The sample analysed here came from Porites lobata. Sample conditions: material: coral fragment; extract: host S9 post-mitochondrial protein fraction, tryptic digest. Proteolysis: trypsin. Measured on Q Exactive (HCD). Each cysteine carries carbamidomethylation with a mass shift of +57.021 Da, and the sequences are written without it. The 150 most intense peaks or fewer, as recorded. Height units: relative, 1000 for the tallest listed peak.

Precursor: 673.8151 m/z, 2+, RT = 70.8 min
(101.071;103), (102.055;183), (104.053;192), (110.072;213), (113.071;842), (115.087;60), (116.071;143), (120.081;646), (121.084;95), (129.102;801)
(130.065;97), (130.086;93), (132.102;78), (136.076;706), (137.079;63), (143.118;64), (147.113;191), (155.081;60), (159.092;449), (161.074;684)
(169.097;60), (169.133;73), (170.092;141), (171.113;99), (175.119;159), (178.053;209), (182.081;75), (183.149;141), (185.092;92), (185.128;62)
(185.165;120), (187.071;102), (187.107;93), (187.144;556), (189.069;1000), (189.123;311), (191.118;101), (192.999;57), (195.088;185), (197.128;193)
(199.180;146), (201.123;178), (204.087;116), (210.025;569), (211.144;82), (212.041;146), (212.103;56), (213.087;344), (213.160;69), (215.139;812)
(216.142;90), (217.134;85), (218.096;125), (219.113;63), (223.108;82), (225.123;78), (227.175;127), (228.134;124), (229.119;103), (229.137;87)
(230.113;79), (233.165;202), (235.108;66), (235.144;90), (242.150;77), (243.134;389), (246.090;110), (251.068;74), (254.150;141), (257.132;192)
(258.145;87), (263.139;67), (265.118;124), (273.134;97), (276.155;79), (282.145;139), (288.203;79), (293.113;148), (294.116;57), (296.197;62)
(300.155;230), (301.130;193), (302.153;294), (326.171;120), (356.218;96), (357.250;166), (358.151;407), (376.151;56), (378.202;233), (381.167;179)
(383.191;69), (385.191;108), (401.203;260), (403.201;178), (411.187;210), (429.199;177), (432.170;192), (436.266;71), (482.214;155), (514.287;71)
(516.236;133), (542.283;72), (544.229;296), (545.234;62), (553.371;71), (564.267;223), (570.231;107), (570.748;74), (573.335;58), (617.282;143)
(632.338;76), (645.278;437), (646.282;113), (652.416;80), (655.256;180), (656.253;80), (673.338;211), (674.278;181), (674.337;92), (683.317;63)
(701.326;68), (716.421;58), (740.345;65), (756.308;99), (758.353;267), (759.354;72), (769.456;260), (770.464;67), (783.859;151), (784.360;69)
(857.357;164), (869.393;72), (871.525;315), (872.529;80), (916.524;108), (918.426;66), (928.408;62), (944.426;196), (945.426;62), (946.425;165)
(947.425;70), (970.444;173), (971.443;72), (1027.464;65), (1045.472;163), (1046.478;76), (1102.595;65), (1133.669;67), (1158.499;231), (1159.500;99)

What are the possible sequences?
GMLTWGHYPDLG
Assignment confidence: 0.99
Other possibilities: none close

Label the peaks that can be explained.
ion	m/z
imm M	104.05
imm H	110.07
imm Y	136.08
imm Y 13C	137.08
imm W	159.09
a2	161.07
y2-H2O	171.11
b2	189.07
y2	189.12
b3	302.15
internal PDL	326.17
internal GHY	358.15
internal YPD	376.15
internal WGH	381.17
y4-H2O	383.19
b4-H2O	385.19
y4	401.20
b4	403.20
internal TWGH	482.21
internal WGHY	544.23
internal WGHY 13C	545.23
y5	564.27
b10-H2O++	570.75
y6-H2O	683.32
y6	701.33
y7	758.35
y7 13C	759.35
a8	918.43
b8-H2O	928.41
y8	944.43
y8 13C	945.43
b8	946.43
b8 13C	947.43
y9-H2O	1027.46
y9	1045.47
y9 13C	1046.48
b10	1158.50
b10 13C	1159.50

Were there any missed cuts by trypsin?
Missed cleavages: none.

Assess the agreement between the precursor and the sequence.
Compared with the calculated m/z (673.8135), the error amounts to +2.3 ppm.